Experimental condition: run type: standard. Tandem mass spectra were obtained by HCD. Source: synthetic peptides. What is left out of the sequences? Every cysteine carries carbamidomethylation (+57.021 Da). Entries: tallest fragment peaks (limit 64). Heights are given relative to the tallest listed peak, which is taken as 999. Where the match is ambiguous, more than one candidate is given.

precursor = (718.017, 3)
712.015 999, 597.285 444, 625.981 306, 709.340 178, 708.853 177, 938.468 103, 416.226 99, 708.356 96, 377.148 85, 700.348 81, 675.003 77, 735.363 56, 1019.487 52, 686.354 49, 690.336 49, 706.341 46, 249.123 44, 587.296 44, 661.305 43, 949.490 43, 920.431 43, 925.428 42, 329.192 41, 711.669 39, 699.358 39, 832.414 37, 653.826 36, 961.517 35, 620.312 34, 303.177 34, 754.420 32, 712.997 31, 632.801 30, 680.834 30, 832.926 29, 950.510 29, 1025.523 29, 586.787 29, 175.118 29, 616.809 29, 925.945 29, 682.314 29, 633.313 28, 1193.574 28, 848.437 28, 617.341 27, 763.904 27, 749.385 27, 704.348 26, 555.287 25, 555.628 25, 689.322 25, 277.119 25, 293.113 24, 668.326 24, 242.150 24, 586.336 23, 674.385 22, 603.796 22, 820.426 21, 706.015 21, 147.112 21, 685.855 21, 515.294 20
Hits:
1. EFPDHSRHLLQCLSEQR (0.90)
Modified residues: only the fixed ones
Elemental formula: C91H142N30O29S
Calculated monoisotopic mass: 2151.0280 Da
Cleavages seen: 8 of 16
Precursor neutral mass: 2151.029 Da
Residues whose order the peaks leave open: P3-D4, S6-L10, C12-E15
Assigned peaks:
- 175.118: y1
- 249.123: a2
- 277.119: b2
- 303.177: y2
- 616.809: b10²⁺
- 625.981: y15³⁺
- 633.313: y10-H2O²⁺
- 675.003: y16³⁺
- 680.834: b11²⁺
- 712.015: parent-H2O³⁺
- 763.904: y12²⁺
- 832.414: y13²⁺
- 920.431: y7
- 925.428: b15²⁺
- 938.468: y15²⁺